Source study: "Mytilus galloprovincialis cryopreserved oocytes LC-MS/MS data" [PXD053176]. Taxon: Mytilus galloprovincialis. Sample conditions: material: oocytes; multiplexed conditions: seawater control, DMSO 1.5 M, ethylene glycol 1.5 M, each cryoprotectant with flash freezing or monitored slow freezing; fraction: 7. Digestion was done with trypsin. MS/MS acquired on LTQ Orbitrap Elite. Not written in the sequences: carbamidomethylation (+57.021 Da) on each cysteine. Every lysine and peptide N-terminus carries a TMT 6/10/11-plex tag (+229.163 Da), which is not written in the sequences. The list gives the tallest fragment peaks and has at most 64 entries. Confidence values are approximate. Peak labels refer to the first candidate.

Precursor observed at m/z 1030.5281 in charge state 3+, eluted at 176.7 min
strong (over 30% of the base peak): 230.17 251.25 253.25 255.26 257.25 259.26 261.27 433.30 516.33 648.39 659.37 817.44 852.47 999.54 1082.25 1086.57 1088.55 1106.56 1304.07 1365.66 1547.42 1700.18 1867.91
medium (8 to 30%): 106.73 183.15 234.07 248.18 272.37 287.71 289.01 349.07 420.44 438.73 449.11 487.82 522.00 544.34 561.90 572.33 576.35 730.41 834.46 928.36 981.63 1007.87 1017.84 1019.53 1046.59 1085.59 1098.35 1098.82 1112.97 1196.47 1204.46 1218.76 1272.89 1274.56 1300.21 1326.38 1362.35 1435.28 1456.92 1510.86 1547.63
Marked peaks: y2 = 433.30, y5 = 648.39, y7 = 852.47, y8 = 999.54, y9 = 1086.57, b3 = 572.33, b4 = 659.37, b5 = 730.41, b6 = 817.44, b8 = 1019.53, b9 = 1106.56, b11 = 1365.66, y3-H2O = 516.33, y7-H2O = 834.46, b9-H2O = 1088.55, a3 = 544.34, whole tag = 230.17
Assignment: VGWSASTTSMQLGEEPLSFGFGGTGK
ID confidence: 0.90
Formula: C132[13C]8H215N31[15N]2O43S | Calculated mass: 3088.5581 Da | Error: +1.4 ppm | Explained intensity: 34% | Backbone bonds with an ion: 12 of 25 | Protein: Heterogeneous nuclear ribonucleoprotein U-like protein 1 (MGAL_10B089237, A0A8B6GMB0) | Location: 308-333 | Species: Mytilus galloprovincialis | Order not fixed by the main ion series: V1-W3, M10-Q11, L12-L17, G20-F21, G22-T24, G25-K26